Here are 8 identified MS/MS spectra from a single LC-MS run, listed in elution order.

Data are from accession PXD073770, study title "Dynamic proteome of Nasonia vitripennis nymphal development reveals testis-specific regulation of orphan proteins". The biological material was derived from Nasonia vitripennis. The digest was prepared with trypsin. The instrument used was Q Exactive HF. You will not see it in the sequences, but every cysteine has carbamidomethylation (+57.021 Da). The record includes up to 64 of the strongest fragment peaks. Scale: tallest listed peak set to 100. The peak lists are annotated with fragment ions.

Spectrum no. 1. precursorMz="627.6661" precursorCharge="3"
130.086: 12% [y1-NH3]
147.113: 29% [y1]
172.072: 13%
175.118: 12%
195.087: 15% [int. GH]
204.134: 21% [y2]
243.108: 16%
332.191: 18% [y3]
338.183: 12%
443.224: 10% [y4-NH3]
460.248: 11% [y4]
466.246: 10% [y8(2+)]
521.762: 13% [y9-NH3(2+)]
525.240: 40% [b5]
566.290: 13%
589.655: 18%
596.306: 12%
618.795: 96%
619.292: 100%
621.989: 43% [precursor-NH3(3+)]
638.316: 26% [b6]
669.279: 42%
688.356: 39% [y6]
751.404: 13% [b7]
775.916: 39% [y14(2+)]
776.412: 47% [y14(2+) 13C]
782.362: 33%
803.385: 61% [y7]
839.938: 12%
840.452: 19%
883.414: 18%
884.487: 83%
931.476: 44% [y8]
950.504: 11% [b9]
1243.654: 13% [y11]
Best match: DSKGHILAQKDDIQQGK
Estimated confidence: 99%
Also possible: nothing close
Error: +0.7 ppm
Stretches of unproven order: D1-K3, G4-H5, A8-Q9, D12-I13

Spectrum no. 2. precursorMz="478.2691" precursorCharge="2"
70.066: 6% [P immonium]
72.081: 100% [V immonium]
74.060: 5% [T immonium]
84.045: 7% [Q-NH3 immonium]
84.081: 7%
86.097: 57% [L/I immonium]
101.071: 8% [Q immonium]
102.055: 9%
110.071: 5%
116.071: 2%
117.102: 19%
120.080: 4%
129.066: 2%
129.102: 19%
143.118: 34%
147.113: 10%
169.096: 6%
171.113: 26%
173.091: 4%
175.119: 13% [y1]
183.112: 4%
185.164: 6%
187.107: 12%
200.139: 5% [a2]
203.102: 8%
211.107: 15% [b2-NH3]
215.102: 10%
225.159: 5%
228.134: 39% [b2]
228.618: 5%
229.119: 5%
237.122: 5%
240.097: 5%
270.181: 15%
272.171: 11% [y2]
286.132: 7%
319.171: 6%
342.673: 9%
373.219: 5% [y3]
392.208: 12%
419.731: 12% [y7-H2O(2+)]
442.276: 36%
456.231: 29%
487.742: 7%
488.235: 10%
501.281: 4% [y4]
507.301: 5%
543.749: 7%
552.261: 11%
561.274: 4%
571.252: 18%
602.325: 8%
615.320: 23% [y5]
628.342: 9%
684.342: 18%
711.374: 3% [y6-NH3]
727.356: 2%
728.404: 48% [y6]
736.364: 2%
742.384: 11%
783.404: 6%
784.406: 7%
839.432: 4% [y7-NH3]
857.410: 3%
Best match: VQLNQTPR
Estimated confidence: 99%
Also possible: nothing close
Error: -1.1 ppm
Stretches of unproven order: V1-Q2
Likely interfering peptide: VDNGEPLGR, 2+, precursor 478.74. Ions: b2 215.10, y4 442.28, y6 628.34, y7 742.38, y8 857.41

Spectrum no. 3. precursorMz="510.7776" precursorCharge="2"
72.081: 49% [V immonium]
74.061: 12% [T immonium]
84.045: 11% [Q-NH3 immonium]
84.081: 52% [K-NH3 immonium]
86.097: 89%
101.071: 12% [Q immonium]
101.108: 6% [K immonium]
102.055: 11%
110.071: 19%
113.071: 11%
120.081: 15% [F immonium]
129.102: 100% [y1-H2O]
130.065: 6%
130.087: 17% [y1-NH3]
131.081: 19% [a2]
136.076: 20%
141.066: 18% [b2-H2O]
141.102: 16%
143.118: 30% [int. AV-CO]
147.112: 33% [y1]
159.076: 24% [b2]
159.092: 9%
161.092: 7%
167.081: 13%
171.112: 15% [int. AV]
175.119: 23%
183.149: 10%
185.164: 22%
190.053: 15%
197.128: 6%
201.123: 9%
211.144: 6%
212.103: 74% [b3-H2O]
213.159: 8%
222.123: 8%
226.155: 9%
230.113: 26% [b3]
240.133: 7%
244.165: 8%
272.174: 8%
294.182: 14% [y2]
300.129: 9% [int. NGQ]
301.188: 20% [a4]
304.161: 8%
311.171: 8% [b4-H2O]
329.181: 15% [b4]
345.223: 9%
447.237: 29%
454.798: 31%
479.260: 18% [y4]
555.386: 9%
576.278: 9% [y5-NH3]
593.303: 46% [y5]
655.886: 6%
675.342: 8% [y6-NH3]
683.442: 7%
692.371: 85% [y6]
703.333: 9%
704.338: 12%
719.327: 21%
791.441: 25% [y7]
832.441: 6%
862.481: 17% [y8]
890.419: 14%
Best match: GTAVVNGQFK
Estimated confidence: 99%
Also possible: nothing close
Error: +0.6 ppm
Stretches of unproven order: G1-T2, G7-Q8

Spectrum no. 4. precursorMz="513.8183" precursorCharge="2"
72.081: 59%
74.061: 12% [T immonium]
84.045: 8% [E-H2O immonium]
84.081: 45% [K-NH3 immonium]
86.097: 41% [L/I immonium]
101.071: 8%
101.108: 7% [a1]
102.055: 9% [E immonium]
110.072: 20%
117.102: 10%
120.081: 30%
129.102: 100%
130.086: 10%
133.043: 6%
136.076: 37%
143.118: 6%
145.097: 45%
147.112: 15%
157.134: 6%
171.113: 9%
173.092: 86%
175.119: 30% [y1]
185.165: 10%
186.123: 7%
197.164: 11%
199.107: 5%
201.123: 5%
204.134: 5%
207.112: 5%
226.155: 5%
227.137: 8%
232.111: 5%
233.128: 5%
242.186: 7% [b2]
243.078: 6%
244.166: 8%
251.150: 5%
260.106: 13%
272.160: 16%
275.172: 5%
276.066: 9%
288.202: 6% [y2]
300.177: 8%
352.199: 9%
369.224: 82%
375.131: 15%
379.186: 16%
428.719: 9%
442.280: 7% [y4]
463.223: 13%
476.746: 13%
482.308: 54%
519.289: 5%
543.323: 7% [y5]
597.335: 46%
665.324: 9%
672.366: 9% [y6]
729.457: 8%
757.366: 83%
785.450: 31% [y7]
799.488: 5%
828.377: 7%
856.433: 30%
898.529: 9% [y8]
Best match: KILETPGLR
Estimated confidence: 90%
Also possible: nothing close
Error: -1.2 ppm
Stretches of unproven order: P6-G7
Likely interfering peptide: TAVCDIPPR, 2+, precursor 514.76. Ions: b2 173.09, b3 272.16, y3 369.22, y4 482.31, y5 597.34, y6 757.37, y7 856.43

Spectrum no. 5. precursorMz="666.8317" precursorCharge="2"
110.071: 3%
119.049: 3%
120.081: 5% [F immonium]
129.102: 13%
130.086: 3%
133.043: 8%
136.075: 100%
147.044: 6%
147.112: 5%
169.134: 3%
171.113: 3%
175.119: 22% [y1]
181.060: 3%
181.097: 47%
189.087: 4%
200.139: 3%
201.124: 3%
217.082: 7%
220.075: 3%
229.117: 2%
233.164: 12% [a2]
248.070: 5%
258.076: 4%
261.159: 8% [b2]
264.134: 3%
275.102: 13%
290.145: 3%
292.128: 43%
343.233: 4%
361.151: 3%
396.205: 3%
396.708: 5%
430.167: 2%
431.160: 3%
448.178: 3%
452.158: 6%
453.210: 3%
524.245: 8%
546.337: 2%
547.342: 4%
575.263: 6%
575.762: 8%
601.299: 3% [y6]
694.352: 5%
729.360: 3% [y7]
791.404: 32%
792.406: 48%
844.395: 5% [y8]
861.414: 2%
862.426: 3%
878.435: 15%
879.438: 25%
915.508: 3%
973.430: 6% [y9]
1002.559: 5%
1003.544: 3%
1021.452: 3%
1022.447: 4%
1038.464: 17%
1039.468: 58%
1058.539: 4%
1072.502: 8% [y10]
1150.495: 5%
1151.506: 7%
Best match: FIVEDQGNASPR
Estimated confidence: 90%
Also possible: nothing close
Error: +1.4 ppm
Stretches of unproven order: F1-I2, G7-P11

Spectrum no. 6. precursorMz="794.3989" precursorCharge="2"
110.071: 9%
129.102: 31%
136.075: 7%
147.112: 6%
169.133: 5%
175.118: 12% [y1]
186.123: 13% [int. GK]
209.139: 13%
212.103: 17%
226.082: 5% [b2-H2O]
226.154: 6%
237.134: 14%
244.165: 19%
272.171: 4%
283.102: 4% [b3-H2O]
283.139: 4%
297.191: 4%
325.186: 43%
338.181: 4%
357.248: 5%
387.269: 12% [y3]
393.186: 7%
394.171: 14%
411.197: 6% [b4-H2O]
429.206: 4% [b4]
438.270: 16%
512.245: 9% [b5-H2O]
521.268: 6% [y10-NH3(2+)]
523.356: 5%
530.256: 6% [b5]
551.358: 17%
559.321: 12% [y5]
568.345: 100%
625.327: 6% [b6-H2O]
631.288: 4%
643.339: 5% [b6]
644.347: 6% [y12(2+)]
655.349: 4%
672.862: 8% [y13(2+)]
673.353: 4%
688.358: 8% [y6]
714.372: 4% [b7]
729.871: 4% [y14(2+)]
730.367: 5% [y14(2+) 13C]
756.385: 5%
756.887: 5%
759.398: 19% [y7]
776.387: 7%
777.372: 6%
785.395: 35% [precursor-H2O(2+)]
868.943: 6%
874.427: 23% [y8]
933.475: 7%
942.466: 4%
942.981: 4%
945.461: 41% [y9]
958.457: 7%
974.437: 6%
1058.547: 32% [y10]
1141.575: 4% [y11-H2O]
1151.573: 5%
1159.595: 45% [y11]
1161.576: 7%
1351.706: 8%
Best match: ENGKTLADAEGDVLR
Estimated confidence: 99%
Also possible: nothing close
Error: -4.3 ppm
Stretches of unproven order: G11-D12, V13-L14

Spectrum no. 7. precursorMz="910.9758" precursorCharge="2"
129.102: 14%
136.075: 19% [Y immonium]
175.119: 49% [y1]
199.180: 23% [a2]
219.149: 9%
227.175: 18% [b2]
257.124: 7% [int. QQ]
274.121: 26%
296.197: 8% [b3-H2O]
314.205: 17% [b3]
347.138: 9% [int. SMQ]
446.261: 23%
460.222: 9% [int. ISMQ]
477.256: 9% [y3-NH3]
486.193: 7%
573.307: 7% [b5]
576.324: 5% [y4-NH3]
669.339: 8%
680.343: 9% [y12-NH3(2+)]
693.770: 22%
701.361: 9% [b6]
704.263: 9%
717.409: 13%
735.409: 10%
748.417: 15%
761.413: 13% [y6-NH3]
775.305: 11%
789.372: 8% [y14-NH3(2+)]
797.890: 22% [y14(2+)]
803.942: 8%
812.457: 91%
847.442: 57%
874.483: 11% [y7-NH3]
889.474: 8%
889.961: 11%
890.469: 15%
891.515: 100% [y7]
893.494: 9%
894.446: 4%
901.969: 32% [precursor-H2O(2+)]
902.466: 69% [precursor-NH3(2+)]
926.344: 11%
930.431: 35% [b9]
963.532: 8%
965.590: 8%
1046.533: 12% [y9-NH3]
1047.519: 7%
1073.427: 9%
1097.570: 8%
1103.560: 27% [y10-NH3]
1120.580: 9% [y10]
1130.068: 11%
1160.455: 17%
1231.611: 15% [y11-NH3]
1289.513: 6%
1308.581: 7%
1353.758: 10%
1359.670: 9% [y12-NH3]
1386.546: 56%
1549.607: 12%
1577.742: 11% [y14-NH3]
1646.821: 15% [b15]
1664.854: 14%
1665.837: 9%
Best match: IISMQQGGDLGQVYRR
Estimated confidence: 90%
Also possible: nothing close
Error: +0.4 ppm
Stretches of unproven order: M4-Q5, G7-D9, L10-R15

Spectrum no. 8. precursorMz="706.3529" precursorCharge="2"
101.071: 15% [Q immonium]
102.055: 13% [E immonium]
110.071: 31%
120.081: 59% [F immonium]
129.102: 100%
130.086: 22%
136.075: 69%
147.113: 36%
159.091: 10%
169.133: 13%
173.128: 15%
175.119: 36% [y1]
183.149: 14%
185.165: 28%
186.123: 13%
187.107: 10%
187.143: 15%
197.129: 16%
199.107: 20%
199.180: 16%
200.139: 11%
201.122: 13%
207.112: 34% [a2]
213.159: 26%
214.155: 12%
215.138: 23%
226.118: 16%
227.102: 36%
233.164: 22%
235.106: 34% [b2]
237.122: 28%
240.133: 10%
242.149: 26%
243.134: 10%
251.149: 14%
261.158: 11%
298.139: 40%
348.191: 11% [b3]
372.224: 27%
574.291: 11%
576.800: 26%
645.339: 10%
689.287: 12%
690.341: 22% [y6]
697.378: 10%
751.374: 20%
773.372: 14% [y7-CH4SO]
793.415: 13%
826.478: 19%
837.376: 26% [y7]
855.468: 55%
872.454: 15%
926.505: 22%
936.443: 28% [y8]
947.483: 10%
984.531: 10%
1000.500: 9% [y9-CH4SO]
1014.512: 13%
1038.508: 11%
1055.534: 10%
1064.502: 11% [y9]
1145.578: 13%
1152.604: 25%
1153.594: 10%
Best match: SFLQVM(ox)GSLEER
Estimated confidence: 90%
Also possible: nothing close
Error: +7.0 ppm
Stretches of unproven order: S1-F2, G7-E11
Likely interfering peptide: IFPEAPIAGDQVR, 2+, precursor 706.88. Ions: b2 261.16, y5 574.29, y8 855.47, y9 926.51, y11 1152.60